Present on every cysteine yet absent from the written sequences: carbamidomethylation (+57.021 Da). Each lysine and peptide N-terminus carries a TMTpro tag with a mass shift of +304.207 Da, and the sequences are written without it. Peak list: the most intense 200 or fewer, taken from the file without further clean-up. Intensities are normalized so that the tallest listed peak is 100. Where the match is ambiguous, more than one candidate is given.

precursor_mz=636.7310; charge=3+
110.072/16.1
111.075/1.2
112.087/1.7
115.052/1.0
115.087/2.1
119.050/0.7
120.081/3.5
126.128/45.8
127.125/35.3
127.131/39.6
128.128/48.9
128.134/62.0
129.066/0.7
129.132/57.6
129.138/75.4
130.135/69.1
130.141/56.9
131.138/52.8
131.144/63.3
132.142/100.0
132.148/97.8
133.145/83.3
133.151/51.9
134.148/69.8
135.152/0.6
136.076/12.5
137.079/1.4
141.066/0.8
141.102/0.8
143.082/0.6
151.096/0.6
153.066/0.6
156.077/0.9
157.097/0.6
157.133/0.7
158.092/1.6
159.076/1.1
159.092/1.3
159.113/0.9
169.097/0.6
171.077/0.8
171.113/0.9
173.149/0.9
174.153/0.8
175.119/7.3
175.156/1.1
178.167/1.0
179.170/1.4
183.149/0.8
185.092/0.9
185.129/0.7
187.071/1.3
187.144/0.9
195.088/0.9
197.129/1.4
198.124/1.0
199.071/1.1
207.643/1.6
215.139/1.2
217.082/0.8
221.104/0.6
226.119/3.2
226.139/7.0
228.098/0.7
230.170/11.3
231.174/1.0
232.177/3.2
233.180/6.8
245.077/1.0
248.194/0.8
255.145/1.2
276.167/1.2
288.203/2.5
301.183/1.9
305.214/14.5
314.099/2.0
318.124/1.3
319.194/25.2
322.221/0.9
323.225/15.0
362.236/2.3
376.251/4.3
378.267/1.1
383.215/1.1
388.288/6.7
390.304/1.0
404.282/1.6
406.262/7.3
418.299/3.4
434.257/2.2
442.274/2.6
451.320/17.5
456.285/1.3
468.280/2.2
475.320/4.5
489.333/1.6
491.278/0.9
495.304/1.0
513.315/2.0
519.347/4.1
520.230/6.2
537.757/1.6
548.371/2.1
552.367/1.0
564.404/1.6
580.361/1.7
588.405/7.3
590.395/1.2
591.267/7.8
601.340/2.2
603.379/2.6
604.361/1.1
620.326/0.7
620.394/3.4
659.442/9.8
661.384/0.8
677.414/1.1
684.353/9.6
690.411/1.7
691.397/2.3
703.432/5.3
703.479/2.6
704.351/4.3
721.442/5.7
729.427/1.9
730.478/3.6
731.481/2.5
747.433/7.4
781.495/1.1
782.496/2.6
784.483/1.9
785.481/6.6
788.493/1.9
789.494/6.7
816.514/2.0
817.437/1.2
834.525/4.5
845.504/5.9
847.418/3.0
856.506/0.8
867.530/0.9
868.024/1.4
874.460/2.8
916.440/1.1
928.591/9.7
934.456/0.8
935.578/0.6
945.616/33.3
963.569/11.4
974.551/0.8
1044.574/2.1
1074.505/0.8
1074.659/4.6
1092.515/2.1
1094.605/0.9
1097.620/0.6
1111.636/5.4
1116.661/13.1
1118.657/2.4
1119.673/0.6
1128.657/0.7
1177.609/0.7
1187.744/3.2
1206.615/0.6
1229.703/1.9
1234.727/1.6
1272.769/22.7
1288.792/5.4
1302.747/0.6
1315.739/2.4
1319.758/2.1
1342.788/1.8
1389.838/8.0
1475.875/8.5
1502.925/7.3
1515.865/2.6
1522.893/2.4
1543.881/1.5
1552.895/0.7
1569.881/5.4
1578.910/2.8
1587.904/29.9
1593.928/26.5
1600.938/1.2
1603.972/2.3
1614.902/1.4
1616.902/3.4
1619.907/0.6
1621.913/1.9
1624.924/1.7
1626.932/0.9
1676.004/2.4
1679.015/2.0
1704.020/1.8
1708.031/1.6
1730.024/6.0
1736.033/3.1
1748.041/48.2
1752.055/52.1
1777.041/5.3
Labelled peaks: reporter ion = 132.142; reporter ion = 132.148; reporter ion = 133.145; reporter ion = 129.138; reporter ion = 134.148; reporter ion = 130.135; reporter ion = 131.144; reporter ion = 128.134; reporter ion = 129.132; reporter ion = 130.141; reporter ion = 131.138; reporter ion = 133.151; reporter ion = 128.128; reporter ion = 126.128; reporter ion = 127.131; reporter ion = 127.125; y5+ = 945.616; y1+ = 451.320; intact tag = 305.214; b6+ = 963.569; y5-NH3+ = 928.591; y9+ = 1389.838; b1+ = 406.262; y10+ = 1502.925; b4+ = 721.442; y8+ = 1288.792; b4-H2O+ = 703.432; y6+ = 1074.659; b5+ = 834.525; b2+ = 519.347; b3+ = 620.394; y7+ = 1187.744; y3-NH3+ = 703.479; b5-H2O+ = 816.514; immonium R-NH3 = 112.087; y2-NH3+ = 590.395; a1+ = 378.267; PQLR internal = 495.304; reporter ion = 135.152; a6+ = 935.578
Rank 1: TLTTLEPQLRK (confidence 98%)
Monoisotopic mass: 1907.1701 Da; Precursor mass error: +0.6 ppm; Share of listed intensity explained: 66%; Cleavages seen: 7 of 10; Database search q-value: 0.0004; Species: Python bivittatus; Observed mass: 1907.171 Da; Order taken from the database: P7-R10

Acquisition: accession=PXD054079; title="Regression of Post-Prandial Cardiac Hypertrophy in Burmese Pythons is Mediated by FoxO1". Species sampled: Python bivittatus. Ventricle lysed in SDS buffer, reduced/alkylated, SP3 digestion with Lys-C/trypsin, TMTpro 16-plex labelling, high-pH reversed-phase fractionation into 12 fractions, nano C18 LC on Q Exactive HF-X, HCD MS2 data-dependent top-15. Proteolytic enzyme: trypsin. Note that the instrument was Q Exactive HF-X. These are deconvoluted peaks, so an ion of higher charge, the precursor included, can appear at its 1+ m/z.